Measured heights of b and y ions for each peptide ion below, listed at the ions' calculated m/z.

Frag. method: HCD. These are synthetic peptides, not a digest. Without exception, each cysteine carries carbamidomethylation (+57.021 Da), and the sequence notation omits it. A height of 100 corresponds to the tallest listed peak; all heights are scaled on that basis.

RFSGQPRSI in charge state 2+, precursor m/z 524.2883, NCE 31
415.2250 (50.00) [b7^2+]
576.2889 (100.00) [b5]
744.3999 (25.00) [y7]
891.4683 (50.00) [y8]

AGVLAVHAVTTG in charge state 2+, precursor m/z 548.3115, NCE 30
129.0659 (8.00) [b2]
177.0870 (100.00) [y2]
228.1343 (89.01) [b3]
278.1347 (33.01) [y3]
341.2183 (18.01) [b4]
360.2136 (6.00) [b8^2+]
409.7478 (2.00) [b9^2+]
412.2554 (17.00) [b5]
434.7480 (2.00) [y9^2+]
460.2716 (4.00) [b10^2+]
511.3239 (7.00) [b6]
585.2991 (18.01) [y6]
648.3828 (23.00) [b7]
684.3675 (18.01) [y7]
719.4199 (52.00) [b8]
755.4046 (43.99) [y8]
818.4883 (71.00) [b9]
868.4887 (39.99) [y9]
919.5359 (30.00) [b10]
1024.5786 (4.00) [y11]

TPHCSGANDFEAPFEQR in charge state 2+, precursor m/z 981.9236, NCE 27
175.1190 (1.00) [y1]
303.1775 (3.00) [y2]
336.1666 (3.00) [b3]
496.1973 (2.00) [b4]
676.3413 (8.00) [y5]
747.3784 (6.00) [y6]
814.3439 (2.00) [y14^2+]
876.4210 (2.00) [y7]
882.8734 (100.00) [y15^2+]
931.3997 (4.00) [y16^2+]
1023.4894 (6.00) [y8]
1138.5164 (2.00) [y9]
1216.4688 (2.00) [b11]
1252.5593 (3.00) [y10]
1287.5059 (2.00) [b12]
1380.6179 (2.00) [y12]
1467.6499 (7.00) [y13]
1627.6805 (5.00) [y14]
1764.7395 (1.00) [y15]

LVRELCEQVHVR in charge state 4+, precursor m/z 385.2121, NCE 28
175.1190 (10.00) [y1]
206.1268 (13.00) [y3^2+]
213.1598 (2.00) [b2]
249.6554 (2.00) [b4^2+]
255.6610 (5.00) [y4^2+]
274.1874 (14.00) [y2]
319.6903 (2.00) [y5^2+]
369.2609 (1.00) [b3]
384.2116 (3.00) [y6^2+]
411.2463 (46.00) [y3]
442.5630 (39.99) [y10^3+]
464.2269 (16.00) [y7^2+]
475.5858 (100.00) [y11^3+]
498.3035 (17.00) [b4]
510.3147 (26.00) [y4]
611.3875 (3.00) [b5]
638.3733 (10.00) [y5]
767.4158 (4.00) [y6]

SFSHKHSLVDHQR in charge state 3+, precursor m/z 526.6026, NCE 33
175.1190 (14.00) [y1]
220.6219 (15.00) [y3^2+]
235.1077 (36.01) [b2]
278.1353 (6.00) [y4^2+]
303.1775 (14.00) [y2]
322.1397 (5.00) [b3]
327.6695 (13.00) [y5^2+]
362.6799 (5.00) [b6^2+]
384.2116 (7.00) [y6^2+]
406.1959 (13.00) [b7^2+]
427.7276 (14.00) [y7^2+]
440.2365 (79.98) [y3]
459.1987 (6.00) [b4]
462.7379 (30.00) [b8^2+]
496.2570 (31.01) [y8^2+]
512.2722 (9.00) [b9^2+]
555.2634 (66.99) [y4]
560.3045 (27.00) [y9^2+]
569.7856 (13.00) [b10^2+]
587.2936 (11.00) [b5]
628.8340 (27.00) [y10^2+]
638.3151 (7.00) [b11^2+]
654.3318 (66.99) [y5]
672.3500 (100.00) [y11^2+]
745.8842 (5.00) [y12^2+]
767.4158 (20.00) [y6]
811.3846 (4.00) [b7]
854.4479 (31.01) [y7]
991.5068 (29.00) [y8]
1119.6018 (4.00) [y9]
1138.5640 (4.00) [b10]

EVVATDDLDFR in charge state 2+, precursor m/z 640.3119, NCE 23
175.1190 (3.00) [y1]
229.1183 (50.98) [b2]
322.1874 (18.01) [y2]
328.1867 (26.00) [b3]
399.2238 (11.00) [b4]
437.2143 (7.00) [y3]
441.2036 (4.00) [y7^2+]
476.7222 (10.00) [y8^2+]
500.2715 (4.00) [b5]
526.2563 (32.01) [y9^2+]
550.2984 (6.00) [y4]
575.7906 (2.00) [y10^2+]
615.2985 (1.00) [b6]
665.3253 (13.00) [y5]
730.3254 (3.00) [b7]
780.3522 (45.00) [y6]
881.4000 (85.01) [y7]
952.4371 (100.00) [y8]
958.4364 (2.00) [b9]
1051.5055 (60.01) [y9]

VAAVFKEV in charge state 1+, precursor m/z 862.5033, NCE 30
171.1128 (13.00) [b2]
242.1499 (100.00) [b3]
341.2183 (60.99) [b4]
375.2238 (68.99) [y3]
488.2867 (18.01) [b5]
522.2922 (50.98) [y4]
616.3817 (11.00) [b6]
692.3978 (14.00) [y6]
745.4243 (62.99) [b7]

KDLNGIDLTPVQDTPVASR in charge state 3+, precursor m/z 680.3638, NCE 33
175.1190 (35.01) [y1]
244.1292 (7.00) [b2]
262.1510 (10.00) [y2]
265.1583 (22.00) [y5^2+]
315.6821 (4.00) [y6^2+]
333.1881 (17.00) [y3]
357.2133 (7.00) [b3]
378.6980 (3.00) [b7^2+]
432.2565 (9.00) [y4]
435.2400 (2.00) [b8^2+]
437.2249 (4.00) [y8^2+]
471.2562 (4.00) [b4]
485.7638 (13.00) [b9^2+]
486.7591 (2.00) [y9^2+]
528.2776 (8.00) [b5]
529.3093 (100.00) [y5]
534.2902 (6.00) [b10^2+]
535.2855 (33.01) [y10^2+]
585.8093 (4.00) [y11^2+]
630.3569 (62.99) [y6]
641.3617 (17.00) [b6]
705.3672 (2.00) [b13^2+]
745.3839 (64.99) [y7]
756.3887 (41.99) [b7]
869.4727 (18.99) [b8]
873.4424 (85.99) [y8]
970.5204 (33.01) [b9]
972.5109 (20.00) [y9]
1069.5636 (35.01) [y10]
1166.6416 (5.00) [b11]

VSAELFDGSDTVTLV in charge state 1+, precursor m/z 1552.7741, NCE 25
387.1874 (11.11) [b4]
500.2715 (19.75) [b5]
647.3399 (40.75) [b6]
762.3668 (51.86) [b7]
819.3883 (25.93) [b8]
906.4415 (44.43) [y9]
1021.4473 (53.08) [b10]
1053.5099 (18.52) [y10]
1122.4950 (100.00) [b11]
1221.5634 (75.29) [b12]
1322.6111 (48.14) [b13]
1435.6951 (34.57) [b14]

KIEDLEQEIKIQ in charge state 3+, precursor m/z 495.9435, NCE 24
147.0764 (25.00) [y1]
242.1863 (12.00) [b2]
251.1734 (6.00) [y4^2+]
260.1605 (15.00) [y2]
300.1736 (1.00) [b5^2+]
315.6947 (2.00) [y5^2+]
364.6949 (20.00) [b6^2+]
371.2289 (37.99) [b3]
379.7240 (31.01) [y6^2+]
388.2554 (48.00) [y3]
428.7242 (11.00) [b7^2+]
444.2453 (2.00) [y7^2+]
486.2558 (48.00) [b4]
493.2455 (12.00) [b8^2+]
501.3395 (77.00) [y4]
599.3399 (100.00) [b5]
613.8350 (4.00) [b10^2+]
630.3821 (71.00) [y5]
670.3770 (16.00) [b11^2+]
728.3825 (73.00) [b6]
758.4407 (32.01) [y6]
856.4411 (18.99) [b7]
985.4836 (8.00) [b8]
1098.5677 (3.00) [b9]

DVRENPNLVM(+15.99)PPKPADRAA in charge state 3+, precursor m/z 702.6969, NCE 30
317.1932 (13.16) [y3]
413.1961 (28.96) [b7^2+]
461.7589 (100.00) [y9^2+]
469.7382 (44.73) [b8^2+]
519.2723 (15.78) [b9^2+]
535.2766 (23.68) [y10^2+]
584.8108 (5.26) [y11^2+]
592.7900 (7.89) [b10^2+]
600.3100 (42.11) [y6]
614.2892 (15.78) [b5]
728.4050 (5.26) [y7]
746.9007 (5.26) [y14^2+]
895.4487 (2.63) [b16^2+]
922.5105 (92.09) [y9]
938.4690 (34.20) [b8]
1037.5375 (23.68) [b9]
1069.5459 (15.78) [y10]
1184.5729 (23.68) [b10]

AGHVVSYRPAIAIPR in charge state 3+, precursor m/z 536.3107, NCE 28
175.1190 (1.00) [y1]
266.1248 (35.01) [b3]
272.1717 (1.00) [y2]
365.1932 (16.00) [b4]
435.7327 (5.00) [b8^2+]
447.2876 (1.00) [y8^2+]
456.2929 (2.00) [y4]
464.2616 (5.00) [b5]
528.8193 (6.00) [y9^2+]
572.3353 (31.01) [y10^2+]
611.8382 (2.00) [b12^2+]
621.8695 (100.00) [y11^2+]
671.4037 (74.02) [y12^2+]
737.4669 (6.00) [y7]
739.9332 (3.00) [y13^2+]
768.4439 (1.00) [y14^2+]

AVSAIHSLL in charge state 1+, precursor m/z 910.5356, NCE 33
171.1128 (9.00) [b2]
258.1448 (14.00) [b3]
329.1819 (50.00) [b4]
442.2660 (27.00) [b5]
469.2769 (100.00) [y4]
579.3250 (73.00) [b6]
582.3610 (11.00) [y5]
666.3569 (75.98) [b7]
740.4301 (8.00) [y7]
779.4410 (27.00) [b8]

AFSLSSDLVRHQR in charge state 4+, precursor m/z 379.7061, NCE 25
175.1190 (2.00) [y1]
219.1128 (6.00) [b2]
270.1682 (1.00) [y6^3+]
306.1448 (3.00) [b3]
308.5105 (1.00) [y7^3+]
337.5212 (1.00) [y8^3+]
348.2066 (8.00) [y5^2+]
404.7487 (15.00) [y6^2+]
440.2365 (1.00) [y3]
462.2621 (14.00) [y7^2+]
505.7781 (21.00) [y8^2+]
549.2941 (100.00) [y9^2+]
605.8362 (12.00) [y10^2+]
649.3522 (9.00) [y11^2+]